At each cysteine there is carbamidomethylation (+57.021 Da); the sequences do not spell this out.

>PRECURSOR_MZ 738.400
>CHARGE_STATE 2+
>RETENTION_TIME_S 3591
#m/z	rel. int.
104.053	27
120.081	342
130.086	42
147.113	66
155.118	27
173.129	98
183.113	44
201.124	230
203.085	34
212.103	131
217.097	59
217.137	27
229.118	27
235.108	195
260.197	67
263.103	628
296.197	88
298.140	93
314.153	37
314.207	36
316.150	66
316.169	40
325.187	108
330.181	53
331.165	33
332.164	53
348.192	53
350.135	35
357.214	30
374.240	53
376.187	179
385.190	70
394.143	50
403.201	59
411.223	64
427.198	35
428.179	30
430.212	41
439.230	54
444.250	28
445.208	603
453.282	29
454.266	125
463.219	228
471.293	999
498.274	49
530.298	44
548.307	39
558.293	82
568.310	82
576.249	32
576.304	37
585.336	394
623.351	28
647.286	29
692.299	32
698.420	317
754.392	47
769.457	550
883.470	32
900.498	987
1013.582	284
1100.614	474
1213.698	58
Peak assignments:
- y1 +K, 147.113
- y2 +L, 260.197
- y3 +N, 374.240
- y4 +P, 471.293
- y5 +N, 585.336
- y6 +L, 698.420
- y7 +A, 769.457
- y8 +M, 900.498
- y9 +I, 1013.582
- y10 +S, 1100.614
- y11 +I, 1213.698
- b2 +FD, 263.103
- b3 +I, 376.187
- b4 +S, 463.219
- b5 +I, 576.304
- y1-NH3, 130.086
- y3-NH3, 357.214
- y4-H2O, 453.282
- y4-NH3, 454.266
- y5-NH3, 568.310
- y8-NH3, 883.470
- b4-H2O, 445.208
- b5-H2O, 558.293
- a2, 235.108
- a3, 348.192
- a5, 548.307
- internal IS-CO, 173.129
- internal IS-H2O, 183.113
- internal IS, 201.124
- internal MA, 203.085
- internal NP, 212.103
- internal DI, 229.118
- internal ISI-H2O, 296.197
- internal DIS-H2O, 298.140
- internal SIM-H2O, 314.153
- internal ISI, 314.207
- internal DIS, 316.150
- internal IMA, 316.169
- internal LNP, 325.187
- internal SIM, 332.164
- internal SIMA, 403.201
- internal MALN, 430.212
- internal LNPN, 439.230
- M immonium, 104.053
- F immonium, 120.081
Possible sequences:
- FDISIMALNPNLK | near certain
PTMs: none | Monoisotopic mass: 1474.7854 Da | Explained intensity: 91% | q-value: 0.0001 | From protein: Argininosuccinate synthase (argG, P77973) | Protein positions: 130-142 | Observed mass: 1474.785 Da | Residues whose order the peaks leave open: F1-D2

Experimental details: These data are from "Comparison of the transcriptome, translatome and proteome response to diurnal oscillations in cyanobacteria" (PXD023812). Biological source: Synechocystis sp. PCC 6803 substr. GT-I. Conditions of this sample: strain: PCC 6803 substrain GT-I; material: cells; medium: BG-11; setting: turbidostat photobioreactor, artificial day-night light regime, 7% CO2. Enzymatic digestion was performed using trypsin. Instrument = Q Exactive HF; fragmentation = HCD.